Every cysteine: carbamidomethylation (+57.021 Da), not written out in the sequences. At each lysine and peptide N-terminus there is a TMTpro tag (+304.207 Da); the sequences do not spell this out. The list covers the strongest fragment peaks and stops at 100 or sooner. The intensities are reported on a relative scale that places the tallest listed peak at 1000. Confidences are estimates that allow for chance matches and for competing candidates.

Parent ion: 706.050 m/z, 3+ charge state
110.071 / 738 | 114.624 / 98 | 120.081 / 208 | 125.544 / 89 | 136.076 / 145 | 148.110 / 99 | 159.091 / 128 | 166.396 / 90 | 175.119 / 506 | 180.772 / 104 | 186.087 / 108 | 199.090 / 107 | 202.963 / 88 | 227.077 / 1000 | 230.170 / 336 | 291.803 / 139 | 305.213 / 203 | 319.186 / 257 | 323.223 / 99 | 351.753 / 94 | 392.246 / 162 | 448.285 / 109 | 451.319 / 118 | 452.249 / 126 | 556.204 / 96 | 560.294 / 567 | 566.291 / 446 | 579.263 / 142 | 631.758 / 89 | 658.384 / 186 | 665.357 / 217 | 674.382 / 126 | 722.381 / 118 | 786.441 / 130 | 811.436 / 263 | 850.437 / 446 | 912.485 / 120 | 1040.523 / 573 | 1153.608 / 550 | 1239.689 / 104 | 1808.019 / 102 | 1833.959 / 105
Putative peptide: M[Oxidation]NVGQILETHLGWAAR, near certain
Modified residues: oxidation on M1; Chemical formula: C87[13C]7H151N25[15N]2O26S; Monoisotopic mass: 2115.1220 Da; Matched intensity: 53%; Cleavages seen: 9 of 15; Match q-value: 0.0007; Order not shown by the fragments: E8-L11, G12-A15
Ions assigned:
mz,ion
110.071,imm H
159.091,imm W
175.119,y1
186.087,internal-GQ
305.213,intact tag
452.249,b1
560.294,y5
566.291,b2
658.384,b4-64
665.357,b3
722.381,b4
786.441,b5-64
850.437,b5
1040.523,y9
1153.608,y10

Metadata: The enzyme used for digestion was trypsin. Instrument for these spectra: Orbitrap Exploris 480. Where isotope peaks gave a fragment's charge, it was converted to its singly charged m/z.